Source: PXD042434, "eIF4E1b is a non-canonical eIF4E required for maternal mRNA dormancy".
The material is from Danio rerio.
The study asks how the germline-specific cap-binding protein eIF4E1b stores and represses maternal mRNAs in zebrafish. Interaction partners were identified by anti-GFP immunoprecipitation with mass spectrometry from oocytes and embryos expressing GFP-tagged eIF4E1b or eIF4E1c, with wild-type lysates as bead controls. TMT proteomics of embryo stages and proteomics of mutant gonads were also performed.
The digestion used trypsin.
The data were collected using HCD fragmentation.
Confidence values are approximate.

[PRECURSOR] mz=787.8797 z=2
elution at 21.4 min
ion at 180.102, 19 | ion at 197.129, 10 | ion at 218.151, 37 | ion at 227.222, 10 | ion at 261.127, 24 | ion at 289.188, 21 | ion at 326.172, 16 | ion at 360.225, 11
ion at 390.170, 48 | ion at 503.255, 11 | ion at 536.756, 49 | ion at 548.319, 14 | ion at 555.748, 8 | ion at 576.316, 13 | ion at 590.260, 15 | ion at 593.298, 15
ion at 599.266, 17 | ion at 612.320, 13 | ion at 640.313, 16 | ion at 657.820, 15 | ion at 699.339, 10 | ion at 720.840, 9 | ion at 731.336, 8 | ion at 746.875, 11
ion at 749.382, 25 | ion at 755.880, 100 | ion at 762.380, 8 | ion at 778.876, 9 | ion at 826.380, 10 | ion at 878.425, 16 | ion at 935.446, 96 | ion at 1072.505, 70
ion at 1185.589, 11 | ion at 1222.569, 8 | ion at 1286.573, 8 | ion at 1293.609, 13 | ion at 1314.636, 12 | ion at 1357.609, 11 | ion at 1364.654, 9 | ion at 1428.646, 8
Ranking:
1. LM(ox)ELHGEGGSTSAAAK (high, 99%)
Modified residues: oxidation on M2
Source protein: Small ribosomal subunit protein eS1 (rps3a, Q6PBY1)
Protein positions: 228-243
Organism: Danio rerio
Peak annotations: 197.13 = b2-CH4SO | 218.15 = y2 | 261.13 = b2 | 289.19 = y3 | 326.17 = b3-CH4SO | 360.23 = y4 | 390.17 = b3 | 503.26 = b4 | 536.76 = y12++ | 555.75 = b11-H2O++ | 576.32 = b5-CH4SO | 593.30 = y13++ | 599.27 = b12-H2O++ | 612.32 = a5 | 640.31 = b5 | 657.82 = y14++ | 699.34 = y15-CH4SO++ | 731.34 = y15++ | 749.38 = y9 | 755.88 = precursor-CH4SO++ | 762.38 = b7-CH4SO | 778.88 = precursor-H2O++ | 826.38 = b7 | 878.43 = y10 | 935.45 = y11 | 1072.51 = y12 | 1185.59 = y13 | 1222.57 = b13-CH4SO | 1286.57 = b13 | 1293.61 = b14-CH4SO | 1314.64 = y14 | 1357.61 = b14 | 1364.65 = b15-CH4SO | 1428.65 = b15